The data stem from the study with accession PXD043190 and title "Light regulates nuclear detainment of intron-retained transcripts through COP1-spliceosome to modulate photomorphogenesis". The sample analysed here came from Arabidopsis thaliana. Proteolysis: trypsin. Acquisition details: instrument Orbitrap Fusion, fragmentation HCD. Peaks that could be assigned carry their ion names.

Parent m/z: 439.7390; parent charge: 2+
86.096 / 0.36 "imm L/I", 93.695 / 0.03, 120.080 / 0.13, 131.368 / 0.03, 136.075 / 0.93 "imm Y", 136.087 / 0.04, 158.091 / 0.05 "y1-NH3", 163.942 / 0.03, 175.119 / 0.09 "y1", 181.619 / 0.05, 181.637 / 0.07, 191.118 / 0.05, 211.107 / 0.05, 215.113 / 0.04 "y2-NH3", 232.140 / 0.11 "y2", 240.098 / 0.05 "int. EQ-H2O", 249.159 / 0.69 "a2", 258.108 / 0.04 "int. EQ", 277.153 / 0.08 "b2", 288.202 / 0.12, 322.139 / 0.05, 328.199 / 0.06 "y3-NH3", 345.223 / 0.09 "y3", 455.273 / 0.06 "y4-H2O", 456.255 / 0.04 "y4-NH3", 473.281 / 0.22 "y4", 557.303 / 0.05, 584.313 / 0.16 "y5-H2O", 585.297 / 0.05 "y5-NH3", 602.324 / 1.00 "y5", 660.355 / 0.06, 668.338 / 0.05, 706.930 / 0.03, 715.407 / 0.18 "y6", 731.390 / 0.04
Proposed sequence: YIEQLGR [secure, 99%]
PTMs: none
Molecular formula: C39H63N11O12
Calculated monoisotopic mass: 877.4658 Da
Share of listed intensity explained: 83%
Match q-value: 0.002